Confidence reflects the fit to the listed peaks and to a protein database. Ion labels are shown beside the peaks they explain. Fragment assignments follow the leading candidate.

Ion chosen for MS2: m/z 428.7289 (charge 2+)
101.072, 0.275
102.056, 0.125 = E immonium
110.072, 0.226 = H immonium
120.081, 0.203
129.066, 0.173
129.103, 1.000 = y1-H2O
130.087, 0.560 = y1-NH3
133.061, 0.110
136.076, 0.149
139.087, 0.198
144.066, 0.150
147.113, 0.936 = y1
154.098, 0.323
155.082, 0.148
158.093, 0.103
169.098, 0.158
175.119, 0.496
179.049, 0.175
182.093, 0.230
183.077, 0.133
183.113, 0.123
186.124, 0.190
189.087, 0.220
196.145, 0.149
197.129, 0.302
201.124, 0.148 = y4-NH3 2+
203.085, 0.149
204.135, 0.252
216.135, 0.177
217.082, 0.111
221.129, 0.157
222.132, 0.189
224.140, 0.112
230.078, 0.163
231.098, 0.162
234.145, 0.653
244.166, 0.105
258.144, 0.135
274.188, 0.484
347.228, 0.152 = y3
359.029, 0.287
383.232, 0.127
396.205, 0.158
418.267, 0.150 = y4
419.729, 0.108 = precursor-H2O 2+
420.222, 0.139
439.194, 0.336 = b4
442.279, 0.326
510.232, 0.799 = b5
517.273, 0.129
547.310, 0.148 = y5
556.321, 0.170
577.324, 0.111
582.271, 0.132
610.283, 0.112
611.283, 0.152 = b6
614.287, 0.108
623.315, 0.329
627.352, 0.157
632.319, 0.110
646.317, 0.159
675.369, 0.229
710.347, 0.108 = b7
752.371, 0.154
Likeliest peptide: THAEATVK, probability 0.80
Precursor neutral mass: 855.443 Da

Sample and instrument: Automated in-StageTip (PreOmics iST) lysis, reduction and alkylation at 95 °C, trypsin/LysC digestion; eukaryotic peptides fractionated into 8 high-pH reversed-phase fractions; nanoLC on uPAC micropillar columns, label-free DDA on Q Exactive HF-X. The sample: organism: Gallus gallus; fraction: high-pH fraction 7. Protease used: trypsin. Method used for fragmentation: HCD.